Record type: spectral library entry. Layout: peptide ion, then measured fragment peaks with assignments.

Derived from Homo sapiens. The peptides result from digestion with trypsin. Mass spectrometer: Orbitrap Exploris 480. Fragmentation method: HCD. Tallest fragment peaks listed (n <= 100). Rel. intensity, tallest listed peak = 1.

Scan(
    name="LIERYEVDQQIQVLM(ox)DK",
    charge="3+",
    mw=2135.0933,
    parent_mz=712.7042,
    mz=[120.081, 129.102, 133.065, 133.232, 136.076, 142.461, 144.597, 147.113, 154.866, 178.560, 187.144, 187.605, 199.180, 202.155, 215.139, 227.175, 227.293, 227.301, 244.093, 262.140, 277.119, 337.126, 345.344, 366.191, 374.158, 376.464, 409.175, 435.224, 500.213, 518.276, 522.259, 573.792, 582.305, 583.807, 611.131, 615.310, 621.327, 633.301, 689.503, 703.452, 714.345, 726.335, 733.364, 749.386, 804.424, 805.548, 809.865, 852.677, 862.469, 874.940, 876.428, 878.431, 903.732, 973.498, 1018.518, 1147.576],
    intensity=[0.16, 0.08, 0.14, 0.04, 0.09, 0.04, 0.04, 0.04, 0.04, 0.04, 0.07, 0.04, 0.11, 0.04, 0.12, 0.09, 1.00, 0.30, 0.09, 0.08, 0.04, 0.06, 0.04, 0.05, 0.04, 0.05, 0.05, 0.07, 0.08, 0.06, 0.12, 0.09, 0.04, 0.05, 0.05, 0.04, 0.07, 0.05, 0.05, 0.05, 0.05, 0.04, 0.04, 0.14, 0.07, 0.04, 0.05, 0.04, 0.13, 0.05, 0.05, 0.06, 0.04, 0.04, 0.09, 0.06],
    annotation=["", "y1-H2O", "", "", "immonium Y", "", "", "y1", "", "", "", "", "a2", "", "", "b2", "", "", "", "y2", "", "", "", "y6-H2O^2", "", "", "y3", "", "", "", "y4", "b9^2", "", "", "", "", "y5", "", "", "", "", "", "", "y6", "b6", "", "", "", "y7", "", "", "", "", "y8-NH3", "b8", ""]
)
Est. probability: 99%